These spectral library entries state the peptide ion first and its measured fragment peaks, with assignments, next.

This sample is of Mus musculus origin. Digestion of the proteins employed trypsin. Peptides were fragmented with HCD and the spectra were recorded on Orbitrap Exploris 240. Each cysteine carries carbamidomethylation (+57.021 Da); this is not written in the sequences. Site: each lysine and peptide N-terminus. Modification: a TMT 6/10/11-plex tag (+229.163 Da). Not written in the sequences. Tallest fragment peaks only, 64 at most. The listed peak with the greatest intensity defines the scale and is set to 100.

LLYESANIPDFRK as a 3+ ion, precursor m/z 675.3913
ion at 1713.920, 3
ion at 1568.822, 4 <y11>
ion at 1527.795, 3
ion at 1405.763, 6 <y10>
ion at 1345.720, 13 <b10>
ion at 1276.722, 8 <y9>
ion at 1194.666, 4
ion at 1189.690, 4 <y8>
ion at 1133.640, 10 <b8>
ion at 1118.656, 5 <y7>
ion at 1020.556, 36 <b7>
ion at 992.561, 6 <a7>
ion at 934.020, 16
ion at 933.520, 7
ion at 926.013, 3
ion at 906.513, 19 <b6>
ion at 898.000, 5
ion at 891.524, 23 <y5>
ion at 888.502, 5 <b6-H2O>
ion at 878.516, 4 <a6>
ion at 874.498, 29 <y5-NH3>
ion at 841.960, 16 <y12++ isotope>
ion at 841.458, 13 <y12++>
ion at 835.476, 17 <b5>
ion at 833.952, 9
ion at 817.465, 7 <b5-H2O>
ion at 784.916, 14 <y11++>
ion at 777.446, 6 <y4-NH3>
ion at 748.443, 22 <b4>
ion at 720.448, 4 <a4>
ion at 703.885, 5 <y10++ isotope>
ion at 703.385, 4 <y10++>
ion at 679.444, 25 <y3>
ion at 662.418, 11 <y3-NH3>
ion at 638.863, 9 <y9++>
ion at 619.401, 16 <b3>
ion at 537.339, 3
ion at 530.350, 4
ion at 525.327, 9
ion at 524.328, 7
ion at 522.318, 5
ion at 521.319, 5
ion at 515.350, 5 <y2-NH3>
ion at 456.338, 27 <b2>
ion at 446.266, 8 <y5++>
ion at 444.307, 6
ion at 437.752, 7 <y5-NH3++>
ion at 428.343, 5 <a2>
ion at 409.236, 4
ion at 376.275, 22 <y1>
ion at 343.254, 30 <b1>
ion at 340.226, 100 <y3++>
ion at 331.713, 4 <y3-NH3++>
ion at 322.187, 14
ion at 315.259, 17 <a1>
ion at 249.159, 4
ion at 230.170, 71 <intact tag>
ion at 189.135, 3
ion at 188.160, 4
ion at 186.153, 4
ion at 173.149, 4
ion at 136.076, 9 <imm Y>
ion at 120.081, 6 <imm F>
ion at 110.071, 3
Match confidence: 0.99

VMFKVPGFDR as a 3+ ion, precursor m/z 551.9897
ion at 1345.718, 7
ion at 1344.722, 3
ion at 1343.720, 3
ion at 1339.699, 22
ion at 1337.700, 17
ion at 1325.724, 4 <y9>
ion at 1322.707, 6
ion at 1321.704, 4
ion at 1320.678, 4
ion at 1267.664, 6
ion at 1168.600, 9
ion at 1167.594, 5
ion at 1037.558, 4
ion at 906.548, 13
ion at 905.545, 6
ion at 878.554, 5
ion at 807.479, 13
ion at 806.479, 10
ion at 762.918, 3
ion at 748.917, 100
ion at 748.417, 47
ion at 741.912, 4
ion at 740.423, 24 <b9++>
ion at 739.906, 7
ion at 735.439, 8 <internal-MFKV>
ion at 718.899, 3
ion at 712.898, 8
ion at 690.355, 9 <y6>
ion at 682.911, 5 <b8++>
ion at 669.416, 6
ion at 668.914, 6
ion at 663.364, 26 <y9++>
ion at 636.373, 6 <internal-MFK>
ion at 624.372, 6
ion at 609.377, 20 <b7++>
ion at 607.347, 6 <b3>
ion at 597.844, 8 <y8++>
ion at 591.288, 38 <y5>
ion at 574.261, 10 <y5-NH3>
ion at 545.984, 4 <parent-H2O+++>
ion at 532.340, 33 <b5++>
ion at 531.254, 5
ion at 518.343, 24
ion at 494.234, 3 <y4>
ion at 482.806, 50 <b4++>
ion at 468.808, 12
ion at 460.279, 11 <b2>
ion at 417.176, 11 <internal-PGFD>
ion at 376.275, 4
ion at 329.238, 21 <b1>
ion at 302.150, 4 <internal-PGF>
ion at 301.243, 14 <a1>
ion at 273.119, 7 <y2-NH3>
ion at 230.170, 60 <intact tag>
ion at 188.159, 5
ion at 176.159, 5
ion at 175.119, 81 <y1>
ion at 158.092, 6 <y1-NH3>
ion at 157.108, 3 <y1-H2O>
ion at 155.081, 6 <internal-PG>
ion at 120.081, 15 <imm F>
ion at 116.070, 8
ion at 115.086, 4
ion at 112.087, 8 <imm R-NH3>
Match confidence: 0.99

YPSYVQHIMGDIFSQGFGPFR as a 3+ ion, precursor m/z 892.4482
ion at 1708.830, 3 <y15>
ion at 1571.768, 13 <y14>
ion at 1458.684, 40 <y13>
ion at 1327.645, 23 <y12>
ion at 1270.624, 6 <y11>
ion at 1155.594, 13 <y10>
ion at 1104.569, 3 <b7>
ion at 1059.551, 2
ion at 1042.509, 12 <y9>
ion at 1013.113, 2
ion at 997.833, 3
ion at 992.972, 2
ion at 967.508, 68 <b6>
ion at 939.514, 6 <a6>
ion at 895.444, 6 <y8>
ion at 839.451, 35 <b5>
ion at 811.456, 5 <a5>
ion at 808.410, 3 <y7>
ion at 786.525, 3
ion at 760.875, 5 <b11++>
ion at 740.381, 46 <b4>
ion at 712.384, 9 <a4>
ion at 712.341, 2 <internal-PSYVQH>
ion at 701.368, 5
ion at 687.392, 4
ion at 680.350, 5 <y6>
ion at 663.326, 2 <y6-NH3>
ion at 630.331, 3
ion at 609.329, 4 <b8++>
ion at 595.333, 3
ion at 577.318, 8 <b3>
ion at 576.391, 3
ion at 560.398, 2
ion at 559.307, 3 <b3-H2O>
ion at 552.787, 21 <b7++>
ion at 538.790, 3
ion at 530.792, 5
ion at 489.360, 3
ion at 476.261, 2 <y4>
ion at 459.236, 6 <y4-NH3>
ion at 420.229, 4
ion at 417.179, 2 <internal-IMGD>
ion at 393.233, 15 <b1>
ion at 379.209, 3 <internal-QHI>
ion at 376.276, 8
ion at 365.238, 6 <a1>
ion at 351.187, 3
ion at 348.155, 3 <internal-PSY>
ion at 258.144, 2
ion at 251.150, 4 <internal-HI>
ion at 249.098, 4
ion at 230.170, 20 <intact tag>
ion at 228.134, 3 <internal-VQ>
ion at 227.600, 4
ion at 223.155, 7 <internal-HI-CO>
ion at 221.103, 6
ion at 183.149, 3
ion at 175.119, 9 <y1>
ion at 162.079, 3
ion at 159.092, 6
ion at 155.081, 3 <internal-GP>
ion at 136.076, 12 <imm Y>
ion at 120.081, 14 <imm F>
ion at 110.071, 100 <imm H>
Match confidence: 0.98